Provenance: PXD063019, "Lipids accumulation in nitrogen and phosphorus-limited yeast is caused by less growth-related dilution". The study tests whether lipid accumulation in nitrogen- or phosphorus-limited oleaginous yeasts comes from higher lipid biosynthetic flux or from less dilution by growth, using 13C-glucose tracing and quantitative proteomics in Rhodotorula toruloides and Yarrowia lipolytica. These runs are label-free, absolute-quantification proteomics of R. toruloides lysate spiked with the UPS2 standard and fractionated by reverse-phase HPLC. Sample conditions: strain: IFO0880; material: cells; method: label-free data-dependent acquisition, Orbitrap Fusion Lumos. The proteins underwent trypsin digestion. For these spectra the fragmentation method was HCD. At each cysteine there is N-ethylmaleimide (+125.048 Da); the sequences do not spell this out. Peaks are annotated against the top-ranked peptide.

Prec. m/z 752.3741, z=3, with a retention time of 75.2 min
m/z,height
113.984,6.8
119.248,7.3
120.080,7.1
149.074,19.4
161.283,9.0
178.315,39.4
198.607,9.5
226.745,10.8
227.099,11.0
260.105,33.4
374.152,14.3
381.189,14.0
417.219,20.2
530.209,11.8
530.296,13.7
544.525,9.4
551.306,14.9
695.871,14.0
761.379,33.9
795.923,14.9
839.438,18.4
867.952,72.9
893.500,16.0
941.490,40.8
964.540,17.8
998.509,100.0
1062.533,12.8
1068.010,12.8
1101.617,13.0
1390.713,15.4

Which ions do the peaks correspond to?
893.500: y7, 964.540: y8, 1101.617: y9, 551.306: y9(2+), 1390.713: y12, 695.871: y12(2+), 795.923: y14(2+), 839.438: y15(2+), 867.952: y16(2+), 941.490: y17(2+), 998.509: y18(2+), 1062.533: y19(2+), 260.105: b2, 374.152: b3, 120.080: immonium F

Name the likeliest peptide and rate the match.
{"MQNFGSTVSTTHALLDLYTR": "99%"}

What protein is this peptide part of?
DASH complex subunit DUO1 (RHTO0S_19e03202g, A0A061BFE9, Rhodotorula toruloides), residues 195 to 214 (other genes whose proteins hold it: 1).

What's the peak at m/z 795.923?
The identity of the m/z 795.923 peak is y14(2+): the last 14 residues (TVSTTHALLDLYTR), charge 2+.

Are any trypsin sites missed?
The peptide contains none.